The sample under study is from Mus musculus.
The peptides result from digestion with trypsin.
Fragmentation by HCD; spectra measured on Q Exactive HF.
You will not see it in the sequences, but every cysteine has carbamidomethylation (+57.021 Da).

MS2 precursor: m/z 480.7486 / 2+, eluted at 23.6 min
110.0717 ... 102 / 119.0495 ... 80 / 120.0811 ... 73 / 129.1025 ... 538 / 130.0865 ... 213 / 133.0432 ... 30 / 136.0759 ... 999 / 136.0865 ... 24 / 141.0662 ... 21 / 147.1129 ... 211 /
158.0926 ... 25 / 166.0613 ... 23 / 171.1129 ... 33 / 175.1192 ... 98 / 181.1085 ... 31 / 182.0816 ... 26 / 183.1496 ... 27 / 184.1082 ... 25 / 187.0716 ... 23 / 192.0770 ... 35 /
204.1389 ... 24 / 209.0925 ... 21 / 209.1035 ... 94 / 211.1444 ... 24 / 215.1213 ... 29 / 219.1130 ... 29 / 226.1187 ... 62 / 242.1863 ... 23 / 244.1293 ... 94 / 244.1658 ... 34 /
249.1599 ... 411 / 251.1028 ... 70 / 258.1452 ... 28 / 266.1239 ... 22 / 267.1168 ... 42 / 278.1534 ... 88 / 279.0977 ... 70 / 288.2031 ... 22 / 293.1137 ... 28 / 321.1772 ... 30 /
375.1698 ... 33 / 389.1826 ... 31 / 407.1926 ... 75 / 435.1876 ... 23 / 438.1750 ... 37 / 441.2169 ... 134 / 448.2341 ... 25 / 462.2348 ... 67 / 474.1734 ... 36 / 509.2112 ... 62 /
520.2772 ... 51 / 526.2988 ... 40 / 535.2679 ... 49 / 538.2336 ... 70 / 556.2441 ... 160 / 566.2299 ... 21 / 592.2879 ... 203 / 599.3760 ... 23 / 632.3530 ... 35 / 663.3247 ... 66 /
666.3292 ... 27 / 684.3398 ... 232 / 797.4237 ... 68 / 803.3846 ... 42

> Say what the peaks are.
y_1-H2O (129.1025), y_1-NH3 (130.0865), imm(Y) (136.0759), y_1 (147.1129), int(IK) (242.1863), int(KD) (244.1293), a_2 (249.1599), int(DY-CO) (251.1028), y_2 (278.1534), int(DY) (279.0977), int(KDY) (407.1926), y_3 (441.2169), b_4 (520.2772), y_4-H2O (538.2336), y_4 (556.2441), y_5-H2O (666.3292), y_5 (684.3398), y_6 (797.4237)

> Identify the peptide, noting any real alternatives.
YIKDYMK
Match confidence: 0.99